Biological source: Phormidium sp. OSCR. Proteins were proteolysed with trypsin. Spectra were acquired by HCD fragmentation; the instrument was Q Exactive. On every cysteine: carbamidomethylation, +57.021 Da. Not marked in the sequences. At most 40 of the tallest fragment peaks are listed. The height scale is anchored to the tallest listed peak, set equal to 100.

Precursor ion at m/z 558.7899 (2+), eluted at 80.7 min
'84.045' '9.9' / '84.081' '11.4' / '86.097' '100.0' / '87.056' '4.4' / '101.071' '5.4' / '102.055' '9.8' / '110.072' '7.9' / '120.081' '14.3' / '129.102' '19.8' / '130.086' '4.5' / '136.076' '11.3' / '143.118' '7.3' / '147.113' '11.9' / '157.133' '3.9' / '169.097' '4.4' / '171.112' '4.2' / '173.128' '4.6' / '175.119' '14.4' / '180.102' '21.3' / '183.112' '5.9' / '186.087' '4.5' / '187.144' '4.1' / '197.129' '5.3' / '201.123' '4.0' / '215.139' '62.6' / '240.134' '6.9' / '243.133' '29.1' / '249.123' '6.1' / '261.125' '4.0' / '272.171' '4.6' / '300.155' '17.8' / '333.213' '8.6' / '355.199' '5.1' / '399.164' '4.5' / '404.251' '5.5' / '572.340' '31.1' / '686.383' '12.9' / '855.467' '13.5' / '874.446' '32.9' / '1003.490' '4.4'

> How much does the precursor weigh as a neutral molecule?
With 1.00728 as the proton mass, (m/z − 1.00728) × 2 = 1115.565 Da.

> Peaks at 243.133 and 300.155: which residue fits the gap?
The two peaks differ by 57.022; this matches glycine (G), residue mass 57.021.

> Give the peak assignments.
y1 147.113, y3 333.213, y4 404.251, y6 572.340, y7 686.383, y9 874.446, y10 1003.490, b2 243.133, b3 300.155, y1-H2O 129.102, y1-NH3 130.086, a2 215.139, internal PA 169.097, internal PAA 240.134, imm. E-H2O 84.045, imm. K-NH3 84.081, imm. L/I 86.097, imm. N 87.056, imm. E 102.055

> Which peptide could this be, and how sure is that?
LEGMNPAASVK [99%]